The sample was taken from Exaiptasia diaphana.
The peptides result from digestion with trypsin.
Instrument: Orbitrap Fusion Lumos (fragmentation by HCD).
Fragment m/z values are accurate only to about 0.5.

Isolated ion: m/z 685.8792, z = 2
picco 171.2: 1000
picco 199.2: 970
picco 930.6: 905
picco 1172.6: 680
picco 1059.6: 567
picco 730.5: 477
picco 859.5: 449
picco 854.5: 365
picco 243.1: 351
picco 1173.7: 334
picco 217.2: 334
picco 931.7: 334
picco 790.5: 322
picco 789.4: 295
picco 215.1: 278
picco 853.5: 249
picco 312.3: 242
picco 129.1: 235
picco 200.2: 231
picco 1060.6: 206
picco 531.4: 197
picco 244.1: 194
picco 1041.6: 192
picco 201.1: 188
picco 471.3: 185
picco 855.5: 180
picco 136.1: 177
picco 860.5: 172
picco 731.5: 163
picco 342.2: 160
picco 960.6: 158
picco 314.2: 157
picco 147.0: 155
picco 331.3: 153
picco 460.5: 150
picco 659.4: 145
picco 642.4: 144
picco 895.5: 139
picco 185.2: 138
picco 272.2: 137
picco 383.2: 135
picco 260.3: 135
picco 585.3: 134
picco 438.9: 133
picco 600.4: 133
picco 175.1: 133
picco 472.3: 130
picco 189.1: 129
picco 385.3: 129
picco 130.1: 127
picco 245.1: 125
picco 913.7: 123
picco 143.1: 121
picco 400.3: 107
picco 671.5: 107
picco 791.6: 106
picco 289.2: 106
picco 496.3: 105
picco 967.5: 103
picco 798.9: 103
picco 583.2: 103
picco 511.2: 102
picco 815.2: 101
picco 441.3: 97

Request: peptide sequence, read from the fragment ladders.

The 2+ precursor at m/z 685.8792 corresponds to a neutral mass of 1369.744 Da.

The y-ion series, read from the C-terminus, with a start of 19.018 (water plus a proton):
y1 147.0: +128.0 = K/Q
y2 260.3: +113.3 = L/I
y3 331.3: +71.0 = A
y5 531.4: +200.1 = maybe A + E, or L/I + S, or T + V; order not shown
y6 659.4: +128.0 = K/Q
y7 730.5: +71.1 = A
y8 859.5: +129.0 = E
y9 930.6: +71.1 = A
y10 1059.6: +129.0 = E
y11 1172.6: +113.0 = L/I
Remainder from the last y ion to MH+: 198.2 = maybe P + T, or V + V; order not shown

Starting from a proton (1.007), the b series reads from the N-terminus:
b2 199.2: +198.2 = maybe P + T, or V + V; order not shown
b3 312.3: +113.1 = L/I
b4 441.3: +129.0 = E

That gives <198.2>LEAEA(K/Q)<200.1>AL(K/Q); these steps do not settle the rest. Any L could be I.

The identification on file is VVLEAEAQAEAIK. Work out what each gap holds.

198.2 Da is VV, whose residues add up to 198.137.
200.1 Da is AE, whose residues add up to 200.080.
The whole peptide comes to 1369.745 Da, against 1369.744 measured.

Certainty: secure, 99%
Matched peaks: 171.2 is a(2); 199.2 is b(2); 930.6 is y(9); 1172.6 is y(11); 1059.6 is y(10); 730.5 is y(7); 859.5 is y(8); 1173.7 is y(11) M+1; 931.7 is y(9) M+1; 312.3 is b(3); 129.1 is y(1)-H2O; 1060.6 is y(10) M+1; 531.4 is y(5); 1041.6 is y(10)-H2O; 860.5 is y(8) M+1; 731.5 is y(7) M+1; 314.2 is y(3)-NH3; 147.0 is y(1); 331.3 is y(3); 659.4 is y(6); 642.4 is y(6)-NH3; 260.3 is y(2); 441.3 is b(4)